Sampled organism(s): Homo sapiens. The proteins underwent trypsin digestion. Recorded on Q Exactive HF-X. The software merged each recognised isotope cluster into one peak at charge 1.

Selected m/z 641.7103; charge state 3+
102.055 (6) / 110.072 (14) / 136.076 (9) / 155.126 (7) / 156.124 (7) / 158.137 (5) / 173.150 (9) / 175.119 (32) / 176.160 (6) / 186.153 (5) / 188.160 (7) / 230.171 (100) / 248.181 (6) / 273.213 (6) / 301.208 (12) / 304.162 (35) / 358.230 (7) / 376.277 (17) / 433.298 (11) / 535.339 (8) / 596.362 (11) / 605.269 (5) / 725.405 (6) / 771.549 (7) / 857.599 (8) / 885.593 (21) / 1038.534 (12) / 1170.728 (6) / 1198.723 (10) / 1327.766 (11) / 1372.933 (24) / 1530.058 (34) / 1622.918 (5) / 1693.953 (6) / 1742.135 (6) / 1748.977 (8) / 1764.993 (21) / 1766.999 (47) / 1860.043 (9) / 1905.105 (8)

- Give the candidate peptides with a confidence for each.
  [+229.1629]-ALK[+229.1629]NPSEEYGK[+229.1629] - 0.99

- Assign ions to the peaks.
  102.055 Imm-E; 136.076 Imm-Y; 230.171 intact tag; 273.213 a1; 301.208 b1; 376.277 y1; 433.298 y2; 535.339 b6++; 596.362 y3; 725.405 y4; 771.549 b3; 857.599 a4; 885.593 b4; 1038.534 y7; 1170.728 a7; 1198.723 b7; 1327.766 b8; 1622.918 y10

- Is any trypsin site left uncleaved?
  Number missed: 1, directly after K3.

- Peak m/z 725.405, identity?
  That peak, m/z 725.405, is y4: the last 4 residues (EYGK), charge 1+.

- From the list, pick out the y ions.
  y1, y2, y3, y4, y7 and y10.

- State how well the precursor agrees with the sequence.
  The calculated m/z equals 641.7100; accordingly, the error equals +0.5 ppm.